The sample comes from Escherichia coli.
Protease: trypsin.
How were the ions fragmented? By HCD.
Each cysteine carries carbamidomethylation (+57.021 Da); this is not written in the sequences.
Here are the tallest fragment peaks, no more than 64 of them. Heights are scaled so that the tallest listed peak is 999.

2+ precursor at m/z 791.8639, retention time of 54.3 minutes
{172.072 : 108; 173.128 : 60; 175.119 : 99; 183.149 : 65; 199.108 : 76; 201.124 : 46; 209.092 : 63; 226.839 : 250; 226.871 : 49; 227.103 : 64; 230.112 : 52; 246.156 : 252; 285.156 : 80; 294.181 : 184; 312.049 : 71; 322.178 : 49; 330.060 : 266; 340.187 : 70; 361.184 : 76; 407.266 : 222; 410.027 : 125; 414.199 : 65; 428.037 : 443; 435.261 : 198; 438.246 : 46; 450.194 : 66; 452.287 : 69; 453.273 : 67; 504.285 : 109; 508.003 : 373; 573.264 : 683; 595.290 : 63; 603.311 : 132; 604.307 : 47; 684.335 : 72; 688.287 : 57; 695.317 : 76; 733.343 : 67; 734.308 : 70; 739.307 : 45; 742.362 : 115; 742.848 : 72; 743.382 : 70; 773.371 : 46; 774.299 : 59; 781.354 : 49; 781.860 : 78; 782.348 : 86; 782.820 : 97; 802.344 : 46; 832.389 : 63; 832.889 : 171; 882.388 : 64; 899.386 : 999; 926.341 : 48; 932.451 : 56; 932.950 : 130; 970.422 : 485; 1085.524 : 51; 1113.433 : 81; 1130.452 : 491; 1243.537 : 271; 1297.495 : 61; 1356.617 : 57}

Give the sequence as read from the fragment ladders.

The precursor ion at m/z 791.8639 carries charge 2+, so its neutral mass is 1581.713 Da.

The y ladder begins at 19.018 (water plus a proton) and is read from the C-terminus:
y1 175.119: +156.101 = R
y2 246.156: +71.037 = A
y3 361.184: +115.028 = D
y5 573.264: +212.080 = perhaps D + P (order unknown)
y6 688.287: +115.023 = D
y7 802.344: +114.057 = N
y8 899.386: +97.042 = P
y9 970.422: +71.036 = A
y10 1130.452: +160.030 = C(+57.02)
y11 1243.537: +113.085 = L/I
y12 1356.617: +113.080 = L/I
Delta (MH+ - last y): 226.10 = perhaps E + P (order unknown)

From the N-terminus, the b series, with one proton (1.007) as its origin:
b2 227.103: +226.096 = perhaps E + P (order unknown)
b3 340.187: +113.084 = L/I
b4 453.273: +113.086 = L/I
b6 684.335: +231.062 = perhaps A + C(+57.02) (order unknown)

Sequence with mass gaps: [gap 226.096]LLCAPND[gap 212.080]DAR. I and L are not distinguished.

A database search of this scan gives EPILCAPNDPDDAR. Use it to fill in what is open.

226.096 = EP (calculated 226.095)
212.080 = PD (calculated 212.080)
The peptide's calculated mass is 1581.709 Da.

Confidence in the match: 99%
Identified fragments:
mz,ion
175.119,y1
246.156,y2
361.184,y3
573.264,y5
688.287,y6
802.344,y7
899.386,y8
450.194,y8++
970.422,y9
1130.452,y10
1243.537,y11
1356.617,y12
227.103,b2
340.187,b3
453.273,b4
684.335,b6
1113.433,y10-NH3
209.092,b2-H2O
322.178,b3-H2O
435.261,b4-H2O
595.290,b5-H2O
199.108,a2